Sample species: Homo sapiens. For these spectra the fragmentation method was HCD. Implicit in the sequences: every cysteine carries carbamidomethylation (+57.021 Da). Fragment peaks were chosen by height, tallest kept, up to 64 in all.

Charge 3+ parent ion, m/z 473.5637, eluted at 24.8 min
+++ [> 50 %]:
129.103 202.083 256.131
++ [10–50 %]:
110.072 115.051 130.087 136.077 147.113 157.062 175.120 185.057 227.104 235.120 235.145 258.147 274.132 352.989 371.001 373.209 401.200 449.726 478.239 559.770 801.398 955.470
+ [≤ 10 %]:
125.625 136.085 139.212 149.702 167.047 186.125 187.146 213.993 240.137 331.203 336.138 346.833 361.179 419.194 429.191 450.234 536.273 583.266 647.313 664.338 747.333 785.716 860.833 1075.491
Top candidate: SNVYGPHQYPEK - 99%
Modified residues: none
Elemental formula: C64H91N17O20
Share of listed intensity explained: 62%
Backbone bonds with an ion: 9 of 11
Protein match: dTDP-D-glucose 4,6-dehydratase (TGDS, O95455)
Residues: 194-205
Species: Homo sapiens
Annotated peaks: Imm-H at 110.072, y1-H2O at 129.103, y1-NH3 at 130.087, Imm-Y at 136.077, y1 at 147.113, b2-NH3 at 185.057, b2 at 202.083, internal PE at 227.104, internal PH at 235.120, y2-H2O at 258.147, y3 at 373.209, y6 2+ at 401.200, internal HQY at 429.191, y7 2+ at 449.726, y8 2+ at 478.239, y4 at 536.273, y9 2+ at 559.770, y5-NH3 at 647.313, y5 at 664.338, y6 at 801.398, y8 at 955.470